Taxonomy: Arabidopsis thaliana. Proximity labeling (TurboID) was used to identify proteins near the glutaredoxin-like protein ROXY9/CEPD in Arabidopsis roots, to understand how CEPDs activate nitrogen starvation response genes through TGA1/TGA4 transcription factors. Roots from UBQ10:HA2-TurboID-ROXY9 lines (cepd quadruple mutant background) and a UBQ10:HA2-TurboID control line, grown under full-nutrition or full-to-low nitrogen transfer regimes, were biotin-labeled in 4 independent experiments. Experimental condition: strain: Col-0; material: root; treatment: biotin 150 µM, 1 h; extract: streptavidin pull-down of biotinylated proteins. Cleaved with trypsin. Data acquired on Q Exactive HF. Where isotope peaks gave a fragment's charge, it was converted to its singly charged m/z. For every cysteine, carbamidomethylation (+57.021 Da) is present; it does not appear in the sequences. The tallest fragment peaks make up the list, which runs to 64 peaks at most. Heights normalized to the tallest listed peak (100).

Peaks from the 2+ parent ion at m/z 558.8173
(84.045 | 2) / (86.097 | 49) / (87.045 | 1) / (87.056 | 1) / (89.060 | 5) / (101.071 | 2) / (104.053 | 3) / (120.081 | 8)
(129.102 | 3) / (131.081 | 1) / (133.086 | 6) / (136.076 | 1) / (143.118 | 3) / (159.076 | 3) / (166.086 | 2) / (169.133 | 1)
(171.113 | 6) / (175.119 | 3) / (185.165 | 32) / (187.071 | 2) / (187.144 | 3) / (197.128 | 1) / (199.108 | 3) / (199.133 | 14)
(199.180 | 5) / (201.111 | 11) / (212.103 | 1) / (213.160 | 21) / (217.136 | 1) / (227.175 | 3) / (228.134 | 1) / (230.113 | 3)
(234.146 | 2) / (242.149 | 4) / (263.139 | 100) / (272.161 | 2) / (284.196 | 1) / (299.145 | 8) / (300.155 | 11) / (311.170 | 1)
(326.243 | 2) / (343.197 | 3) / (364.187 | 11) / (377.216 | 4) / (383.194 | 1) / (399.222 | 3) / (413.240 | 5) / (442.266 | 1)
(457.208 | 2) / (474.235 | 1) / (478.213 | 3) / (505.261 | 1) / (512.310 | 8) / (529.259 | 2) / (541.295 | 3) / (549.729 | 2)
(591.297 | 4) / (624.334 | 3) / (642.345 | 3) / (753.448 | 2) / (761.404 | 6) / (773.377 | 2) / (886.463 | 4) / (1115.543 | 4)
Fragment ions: 84.045 (imm. E-H2O), 86.097 (imm. L/I), 101.071 (imm. Q), 120.081 (imm. F), 143.118 (int LG-CO), 159.076 (int GE-CO), 166.086 (y1+), 171.113 (int LG), 185.165 (a2+), 187.071 (int GE), 199.108 (int TP), 212.103 (int QT-H2O), 213.160 (b2+), 230.113 (int QT), 242.149 (int LQ), 263.139 (y2+), 300.155 (int LGE), 326.243 (b3+), 343.197 (int LQT), 364.187 (y3+), 399.222 (int VLGE), 413.240 (int LGEL), 474.235 (y4-H2O+), 512.310 (b5+), 753.448 (b7+), 773.377 (y7-H2O+), 886.463 (y8-H2O+)
Peptide: LVLGELQTPF (prob. 99%)
PTMs: none; Chemical formula: C53H85N11O15; Monoisotopic mass: 1115.6227 Da; Precursor mass error: -2.3 ppm; Intensity explained: 71%; Precursor neutral mass: 1115.620 Da; Specificity: one end was not made by the enzyme